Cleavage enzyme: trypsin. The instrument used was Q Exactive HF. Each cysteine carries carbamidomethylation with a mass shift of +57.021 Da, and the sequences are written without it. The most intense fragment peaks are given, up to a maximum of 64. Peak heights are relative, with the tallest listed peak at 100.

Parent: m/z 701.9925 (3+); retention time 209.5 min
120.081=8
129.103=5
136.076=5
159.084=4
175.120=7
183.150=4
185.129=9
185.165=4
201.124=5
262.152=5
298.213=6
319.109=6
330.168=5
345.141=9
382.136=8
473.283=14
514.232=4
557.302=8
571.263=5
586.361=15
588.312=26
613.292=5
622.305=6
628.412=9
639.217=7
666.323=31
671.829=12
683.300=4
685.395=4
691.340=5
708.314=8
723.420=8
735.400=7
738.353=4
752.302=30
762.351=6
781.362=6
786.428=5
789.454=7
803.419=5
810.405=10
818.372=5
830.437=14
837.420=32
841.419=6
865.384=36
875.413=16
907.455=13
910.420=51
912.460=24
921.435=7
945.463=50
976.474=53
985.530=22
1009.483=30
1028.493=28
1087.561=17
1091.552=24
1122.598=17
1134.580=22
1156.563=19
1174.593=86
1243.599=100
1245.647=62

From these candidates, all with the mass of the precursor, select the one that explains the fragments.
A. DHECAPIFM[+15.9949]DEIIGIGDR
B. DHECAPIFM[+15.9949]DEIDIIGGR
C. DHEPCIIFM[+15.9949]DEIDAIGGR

C fits best.

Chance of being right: 99%
Peaks accounted for:
| m/z | ion |
|---|---|
| 120.081 | immonium F |
| 175.120 | y1 |
| 382.136 | b3 |
| 473.283 | y5 |
| 588.312 | y6 |
| 639.217 | b5 |
| 752.302 | b6 |
| 830.437 | y8 |
| 865.384 | b7 |
| 945.463 | y9 |